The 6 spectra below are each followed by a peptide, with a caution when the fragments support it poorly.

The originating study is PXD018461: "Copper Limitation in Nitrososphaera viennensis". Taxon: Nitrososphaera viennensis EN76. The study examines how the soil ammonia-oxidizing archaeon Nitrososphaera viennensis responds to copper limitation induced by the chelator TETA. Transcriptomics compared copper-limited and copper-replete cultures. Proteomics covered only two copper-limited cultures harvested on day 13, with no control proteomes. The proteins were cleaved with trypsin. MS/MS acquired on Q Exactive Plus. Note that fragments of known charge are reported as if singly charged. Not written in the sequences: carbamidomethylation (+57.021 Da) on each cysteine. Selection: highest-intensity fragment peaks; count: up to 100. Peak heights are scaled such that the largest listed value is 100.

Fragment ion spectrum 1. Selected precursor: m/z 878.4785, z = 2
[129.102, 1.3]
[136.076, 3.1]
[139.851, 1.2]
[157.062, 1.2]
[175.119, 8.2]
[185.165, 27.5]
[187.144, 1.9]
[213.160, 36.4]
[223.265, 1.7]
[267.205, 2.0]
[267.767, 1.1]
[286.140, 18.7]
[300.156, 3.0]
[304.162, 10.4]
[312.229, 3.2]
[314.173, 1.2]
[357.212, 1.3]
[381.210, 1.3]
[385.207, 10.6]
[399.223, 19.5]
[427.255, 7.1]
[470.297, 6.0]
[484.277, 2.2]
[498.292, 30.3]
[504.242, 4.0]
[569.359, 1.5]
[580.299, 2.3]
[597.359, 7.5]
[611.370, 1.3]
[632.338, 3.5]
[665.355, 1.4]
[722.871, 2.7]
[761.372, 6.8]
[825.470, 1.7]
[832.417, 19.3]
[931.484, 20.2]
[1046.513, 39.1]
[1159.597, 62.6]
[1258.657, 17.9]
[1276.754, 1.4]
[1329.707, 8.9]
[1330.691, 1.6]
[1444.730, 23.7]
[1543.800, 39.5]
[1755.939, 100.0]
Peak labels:
- prec, 1755.939
- y10, 1159.597
- y14, 1543.800
- y9, 1046.513
- b2, 213.160
- b5, 498.292
- a2, 185.165
- y13, 1444.730
- y8, 931.484
- internal DAVL, 399.223
- y7, 832.417
- internal VDA, 286.140
- y11, 1258.657
- internal VVDA, 385.207
- y2, 304.162
- y12, 1329.707
- y1, 175.119
- b6, 597.359
- b4, 427.255
- y6, 761.372
- a5, 470.297
- y4, 504.242
- y5, 632.338
- b3, 312.229
- internal VAE, 300.156
- y13++, 722.871
- y10++, 580.299
- b8, 825.470
- y12++, 665.355
- internal VVD, 314.173
Best match: LVVDAVLDVAEKAEER
Confidence: 0.99
Competing matches: none

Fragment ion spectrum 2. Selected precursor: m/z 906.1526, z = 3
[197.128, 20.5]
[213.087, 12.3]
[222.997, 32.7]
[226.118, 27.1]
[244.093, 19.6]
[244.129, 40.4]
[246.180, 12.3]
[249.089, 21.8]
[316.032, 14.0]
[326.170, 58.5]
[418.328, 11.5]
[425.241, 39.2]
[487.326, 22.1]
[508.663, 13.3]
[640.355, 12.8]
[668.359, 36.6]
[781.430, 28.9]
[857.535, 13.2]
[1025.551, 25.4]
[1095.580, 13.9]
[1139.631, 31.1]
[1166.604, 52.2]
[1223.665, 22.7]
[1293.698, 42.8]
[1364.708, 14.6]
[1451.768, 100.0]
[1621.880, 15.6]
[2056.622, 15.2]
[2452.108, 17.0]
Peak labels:
- y14, 1451.768
- b6-NH3++, 326.170
- b11, 1166.604
- y12, 1293.698
- b2, 244.129
- internal PVEV, 425.241
- b6, 668.359
- b2-H2O, 226.118
- y5, 487.326
- internal PV, 197.128
- internal QD, 244.093
- y16, 1621.880
- b10, 1095.580
- y8, 857.535
- y2, 246.180
- internal DP, 213.087
Best match: KDPVEVIQDAAVSAADYSKELAGLVK
Confidence: 0.90
Competing matches: none

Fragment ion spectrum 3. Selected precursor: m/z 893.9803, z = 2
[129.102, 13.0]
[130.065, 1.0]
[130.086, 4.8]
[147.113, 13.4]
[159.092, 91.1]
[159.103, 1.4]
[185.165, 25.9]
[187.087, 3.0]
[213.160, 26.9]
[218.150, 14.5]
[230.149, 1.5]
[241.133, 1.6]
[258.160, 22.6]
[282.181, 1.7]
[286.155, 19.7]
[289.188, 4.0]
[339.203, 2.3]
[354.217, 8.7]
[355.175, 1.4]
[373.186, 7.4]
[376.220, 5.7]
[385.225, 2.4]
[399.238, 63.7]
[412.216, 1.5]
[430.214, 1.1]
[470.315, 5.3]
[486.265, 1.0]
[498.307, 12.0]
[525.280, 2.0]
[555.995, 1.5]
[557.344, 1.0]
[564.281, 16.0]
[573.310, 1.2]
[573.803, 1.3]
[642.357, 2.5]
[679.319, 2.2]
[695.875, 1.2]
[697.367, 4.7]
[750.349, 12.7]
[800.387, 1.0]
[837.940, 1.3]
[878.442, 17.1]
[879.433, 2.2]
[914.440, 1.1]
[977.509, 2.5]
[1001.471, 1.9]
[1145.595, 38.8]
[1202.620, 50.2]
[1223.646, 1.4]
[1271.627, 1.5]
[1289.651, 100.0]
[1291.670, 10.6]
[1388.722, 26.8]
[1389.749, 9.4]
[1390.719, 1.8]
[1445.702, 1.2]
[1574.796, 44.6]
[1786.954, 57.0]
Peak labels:
- y14, 1289.651
- immonium W, 159.092
- b3, 399.238
- prec, 1786.954
- y13, 1202.620
- y16, 1574.796
- y12, 1145.595
- b2, 213.160
- y15, 1388.722
- a2, 185.165
- internal VW-CO, 258.160
- internal VW, 286.155
- y9, 878.442
- y6, 564.281
- y2, 218.150
- y1, 147.113
- y1-H2O, 129.102
- y8, 750.349
- b4, 498.307
- internal WVS, 373.186
- y4, 376.220
- a4, 470.315
- y1-NH3, 130.086
- b14-H2O++, 697.367
- y3, 289.188
- y10, 977.509
- b6, 642.357
- internal VWV, 385.225
- internal WVS-H2O, 355.175
Best match: IVWVSGPAVKADGMSAAK
Confidence: 0.99
Competing matches: none

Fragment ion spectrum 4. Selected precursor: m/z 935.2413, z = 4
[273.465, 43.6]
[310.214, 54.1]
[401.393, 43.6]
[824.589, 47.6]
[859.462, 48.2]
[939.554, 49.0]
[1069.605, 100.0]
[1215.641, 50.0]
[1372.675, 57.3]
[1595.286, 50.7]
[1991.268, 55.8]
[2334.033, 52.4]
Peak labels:
- y9, 1069.605
- y12, 1372.675
- internal PIV, 310.214
- b12, 1215.641
- b8, 859.462
Best match: AQLAAEKFADGIETIPIVLAENAGMDPLDTQVQLR
Confidence: 0.60
Competing matches: none

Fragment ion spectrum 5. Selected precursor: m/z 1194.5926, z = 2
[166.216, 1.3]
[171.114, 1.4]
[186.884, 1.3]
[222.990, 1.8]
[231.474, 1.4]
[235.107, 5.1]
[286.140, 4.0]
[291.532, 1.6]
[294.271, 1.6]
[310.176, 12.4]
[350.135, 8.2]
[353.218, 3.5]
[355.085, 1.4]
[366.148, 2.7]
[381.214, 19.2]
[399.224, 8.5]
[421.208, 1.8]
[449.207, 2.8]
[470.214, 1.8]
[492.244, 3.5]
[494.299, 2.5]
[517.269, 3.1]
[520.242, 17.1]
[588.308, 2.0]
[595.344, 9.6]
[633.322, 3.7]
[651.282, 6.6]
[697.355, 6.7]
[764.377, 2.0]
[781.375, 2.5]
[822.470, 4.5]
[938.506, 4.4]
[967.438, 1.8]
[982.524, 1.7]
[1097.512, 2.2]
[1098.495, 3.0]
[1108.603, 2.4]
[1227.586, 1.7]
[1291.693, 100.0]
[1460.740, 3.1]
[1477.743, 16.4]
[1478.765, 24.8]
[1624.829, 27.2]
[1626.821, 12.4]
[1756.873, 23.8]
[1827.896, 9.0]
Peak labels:
- y12, 1291.693
- y15, 1624.829
- y3, 381.214
- y14, 1477.743
- y2, 310.176
- y5, 595.344
- b4, 399.224
- internal DYA, 350.135
- internal YA, 235.107
- y7, 822.470
- internal GLD, 286.140
- b6, 633.322
- y14-NH3, 1460.740
- internal GLDY, 449.207
- internal YAM, 366.148
- y4, 494.299
- b10, 1097.512
- b7, 764.377
- b2, 171.114
Best match: IGLDYAMFGEPSGIDNITIAYK
Confidence: 0.98
Competing matches: none

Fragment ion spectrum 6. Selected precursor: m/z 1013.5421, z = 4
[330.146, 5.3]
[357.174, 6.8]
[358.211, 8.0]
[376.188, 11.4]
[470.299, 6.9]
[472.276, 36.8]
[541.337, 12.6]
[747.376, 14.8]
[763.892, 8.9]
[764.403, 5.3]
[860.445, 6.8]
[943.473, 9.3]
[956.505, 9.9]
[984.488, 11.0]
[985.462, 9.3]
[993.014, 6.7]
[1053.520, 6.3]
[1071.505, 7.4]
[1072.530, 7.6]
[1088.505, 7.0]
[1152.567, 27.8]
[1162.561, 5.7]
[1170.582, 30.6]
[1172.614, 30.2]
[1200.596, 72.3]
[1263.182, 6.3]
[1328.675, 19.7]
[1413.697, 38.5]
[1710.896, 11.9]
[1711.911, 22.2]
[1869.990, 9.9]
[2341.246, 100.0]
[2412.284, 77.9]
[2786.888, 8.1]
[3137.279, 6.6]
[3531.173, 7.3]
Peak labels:
- y21, 2341.246
- y22, 2412.284
- y11, 1200.596
- b12, 1413.697
- y4, 472.276
- b10, 1170.582
- b10-H2O, 1152.567
- b15 iso1, 1711.911
- y12, 1328.675
- y7, 747.376
- b15, 1710.896
- b3, 376.188
- b8, 984.488
- b13++, 763.892
- internal PIF, 358.211
- b9, 1071.505
- internal KDLI, 470.299
- y8, 860.445
- internal QDI, 357.174
- y23++, 1263.182
- b9-H2O, 1053.520
Best match: DLFQETHLSVKDLIAPIFVEEGLKKPQDIGSMPDIK
Confidence: 0.90
Competing matches: none